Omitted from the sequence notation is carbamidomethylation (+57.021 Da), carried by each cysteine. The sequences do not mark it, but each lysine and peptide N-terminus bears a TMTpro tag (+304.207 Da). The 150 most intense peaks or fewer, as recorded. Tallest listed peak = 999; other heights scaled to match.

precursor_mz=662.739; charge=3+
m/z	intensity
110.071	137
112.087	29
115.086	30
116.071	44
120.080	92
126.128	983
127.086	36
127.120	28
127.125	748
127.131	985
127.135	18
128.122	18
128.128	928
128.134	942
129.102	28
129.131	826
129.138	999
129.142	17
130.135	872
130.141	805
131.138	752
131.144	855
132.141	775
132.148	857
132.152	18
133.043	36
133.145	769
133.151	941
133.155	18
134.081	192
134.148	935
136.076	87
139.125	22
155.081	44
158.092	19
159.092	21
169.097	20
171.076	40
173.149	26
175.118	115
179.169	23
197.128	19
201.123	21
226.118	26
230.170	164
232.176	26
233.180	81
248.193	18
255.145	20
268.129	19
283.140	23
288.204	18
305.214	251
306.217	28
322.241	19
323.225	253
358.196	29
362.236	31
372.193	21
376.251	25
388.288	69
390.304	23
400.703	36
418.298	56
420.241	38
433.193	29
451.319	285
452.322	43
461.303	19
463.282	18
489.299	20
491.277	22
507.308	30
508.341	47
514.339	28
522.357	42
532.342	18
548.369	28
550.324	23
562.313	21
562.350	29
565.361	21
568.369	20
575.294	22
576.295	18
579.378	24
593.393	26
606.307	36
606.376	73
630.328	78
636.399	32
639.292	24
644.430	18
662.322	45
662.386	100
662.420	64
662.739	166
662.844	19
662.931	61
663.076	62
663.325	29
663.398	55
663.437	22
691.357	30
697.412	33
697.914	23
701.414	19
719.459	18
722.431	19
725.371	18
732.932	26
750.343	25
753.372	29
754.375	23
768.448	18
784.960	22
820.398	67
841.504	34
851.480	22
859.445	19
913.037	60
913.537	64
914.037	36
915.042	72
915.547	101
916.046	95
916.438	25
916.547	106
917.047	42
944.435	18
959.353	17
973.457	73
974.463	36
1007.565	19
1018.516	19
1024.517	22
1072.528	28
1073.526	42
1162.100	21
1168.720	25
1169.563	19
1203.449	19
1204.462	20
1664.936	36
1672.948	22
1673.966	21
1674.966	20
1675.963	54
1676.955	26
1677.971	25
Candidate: IKEGVEEAAK
Certainty: strong
Mods: only the fixed ones
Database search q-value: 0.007
Protein match: Mitochondrial import inner membrane translocase subunit TIM44 (TIMM44, O43615)
Residues: 145-154
Species: Homo sapiens
Neutral mass: 1985.195 Da
Order taken from the database: K2-E3, G4-V5
Peak identities: 451.319 -> y1 | 522.357 -> y2 | 593.393 -> y3 | 722.431 -> y4 | 851.480 -> y5 | 1007.565 -> y7 | 784.960 -> y9(2+) | 418.298 -> b1 | 568.369 -> b5(2+) | 697.412 -> b7(2+) | 732.932 -> b8(2+) | 768.448 -> b9(2+) | 390.304 -> a1 | 662.739 -> parent(3+) | 305.214 -> whole tag | 126.128 -> reporter ion | 127.120 -> reporter ion | 127.125 -> reporter ion | 127.131 -> reporter ion | 127.135 -> reporter ion | 128.122 -> reporter ion | 128.128 -> reporter ion | 128.134 -> reporter ion | 129.131 -> reporter ion | 129.138 -> reporter ion | 129.142 -> reporter ion | 130.135 -> reporter ion | 130.141 -> reporter ion | 131.138 -> reporter ion | 131.144 -> reporter ion | 132.141 -> reporter ion | 132.148 -> reporter ion | 132.152 -> reporter ion | 133.145 -> reporter ion | 133.151 -> reporter ion | 133.155 -> reporter ion | 134.148 -> reporter ion | 306.217 -> whole tag M+1 | 452.322 -> y1 M+1 | 663.076 -> parent(3+) M+1 | 697.914 -> b7(2+) M+1

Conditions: The sample under study is from Homo sapiens. For digestion, trypsin was used. Tandem mass spectra were obtained on Orbitrap Exploris 480 by means of HCD fragmentation.